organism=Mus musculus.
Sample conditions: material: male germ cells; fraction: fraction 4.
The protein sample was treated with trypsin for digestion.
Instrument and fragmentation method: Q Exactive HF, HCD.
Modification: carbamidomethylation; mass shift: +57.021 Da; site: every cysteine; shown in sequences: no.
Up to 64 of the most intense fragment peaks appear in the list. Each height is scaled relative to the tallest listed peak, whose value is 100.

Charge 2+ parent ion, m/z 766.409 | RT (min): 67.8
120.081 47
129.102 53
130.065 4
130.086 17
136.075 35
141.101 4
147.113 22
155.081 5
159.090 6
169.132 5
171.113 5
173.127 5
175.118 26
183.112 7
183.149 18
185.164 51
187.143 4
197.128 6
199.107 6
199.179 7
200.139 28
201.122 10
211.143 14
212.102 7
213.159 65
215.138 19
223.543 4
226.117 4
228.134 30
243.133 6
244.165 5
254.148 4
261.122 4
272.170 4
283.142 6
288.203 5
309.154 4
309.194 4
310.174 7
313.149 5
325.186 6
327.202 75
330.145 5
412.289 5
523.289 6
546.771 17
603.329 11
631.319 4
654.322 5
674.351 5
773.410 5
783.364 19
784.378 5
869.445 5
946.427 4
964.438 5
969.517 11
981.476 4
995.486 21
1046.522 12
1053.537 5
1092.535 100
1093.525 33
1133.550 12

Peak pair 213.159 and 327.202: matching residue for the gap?
Difference 114.043, in line with asparagine (N) (residue mass 114.043).

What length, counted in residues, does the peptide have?
13 residues.

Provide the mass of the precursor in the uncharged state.
Taking the proton mass 1.00728 off the m/z and then multiplying by 2 gives 1530.803 Da.

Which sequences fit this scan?
  VLNLPPNTIMEYK (confidence 0.99)

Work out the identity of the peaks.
{"129.10": "y1-H2O", "130.09": "y1-NH3", "136.08": "immonium Y", "147.11": "y1", "183.15": "internal LP-CO", "185.16": "a2", "187.14": "internal TI-CO", "197.13": "internal TI-H2O", "200.14": "internal LN-CO", "211.14": "internal LP", "212.10": "internal PN", "213.16": "b2", "215.14": "internal TI", "228.13": "internal LN", "309.15": "internal PPN", "309.19": "b3-H2O", "310.17": "y2", "313.15": "internal PNT", "325.19": "internal NLP", "327.20": "b3", "523.29": "internal PPNTI", "546.77": "y9^2", "654.32": "internal PPNTIM", "784.38": "y6", "995.49": "y8", "1092.54": "y9"}

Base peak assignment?
The ion y9 gives the peak at m/z 1092.535; it corresponds to the last 9 residues (PPNTIMEYK), charge 1+.

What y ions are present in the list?
y1, y2, y6, y8 and y9.

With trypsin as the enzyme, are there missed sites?
Missed cleavages: none.